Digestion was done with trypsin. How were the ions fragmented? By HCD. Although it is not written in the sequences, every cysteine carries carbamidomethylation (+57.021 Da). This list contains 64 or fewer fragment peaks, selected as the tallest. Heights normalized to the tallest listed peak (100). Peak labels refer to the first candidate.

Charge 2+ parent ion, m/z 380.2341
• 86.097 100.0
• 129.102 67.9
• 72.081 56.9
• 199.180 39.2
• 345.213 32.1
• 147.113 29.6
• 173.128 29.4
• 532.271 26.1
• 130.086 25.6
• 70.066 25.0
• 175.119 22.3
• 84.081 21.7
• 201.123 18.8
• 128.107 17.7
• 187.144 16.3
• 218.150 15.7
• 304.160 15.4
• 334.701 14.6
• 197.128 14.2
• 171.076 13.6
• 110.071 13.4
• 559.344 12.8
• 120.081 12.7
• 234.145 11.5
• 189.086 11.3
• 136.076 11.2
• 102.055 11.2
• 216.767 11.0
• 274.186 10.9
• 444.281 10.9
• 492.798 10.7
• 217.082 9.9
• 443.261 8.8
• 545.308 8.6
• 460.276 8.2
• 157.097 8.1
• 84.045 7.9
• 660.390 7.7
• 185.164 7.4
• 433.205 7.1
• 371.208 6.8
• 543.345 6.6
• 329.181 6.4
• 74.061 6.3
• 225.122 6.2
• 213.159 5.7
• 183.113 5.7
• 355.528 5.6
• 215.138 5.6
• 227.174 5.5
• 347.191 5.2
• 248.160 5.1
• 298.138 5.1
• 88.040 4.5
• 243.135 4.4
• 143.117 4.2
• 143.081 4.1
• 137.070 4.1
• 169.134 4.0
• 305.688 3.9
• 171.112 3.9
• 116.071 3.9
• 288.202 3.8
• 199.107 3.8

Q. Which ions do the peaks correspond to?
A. immonium L/I (86.097), y1-H2O (129.102), immonium V (72.081), y1 (147.113), a2 (173.128), y1-NH3 (130.086), immonium K-NH3 (84.081), b2 (201.123), y2 (218.150), y5 (559.344), immonium E (102.055), y4 (460.276), immonium E-H2O (84.045), y6 (660.390), y3-H2O (329.181), immonium T (74.061), b2-H2O (183.113), y3 (347.191)

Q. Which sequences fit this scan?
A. VTVLEAK
Estimated confidence: 99%

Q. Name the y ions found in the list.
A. y1, y2, y3, y4, y5 and y6.

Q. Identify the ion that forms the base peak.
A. That peak, m/z 86.097, is immonium L/I: the immonium ion of leucine or isoleucine.

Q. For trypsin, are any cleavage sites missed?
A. There are none.

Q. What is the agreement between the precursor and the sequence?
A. Error -0.2 ppm vs. calculated m/z 380.2342.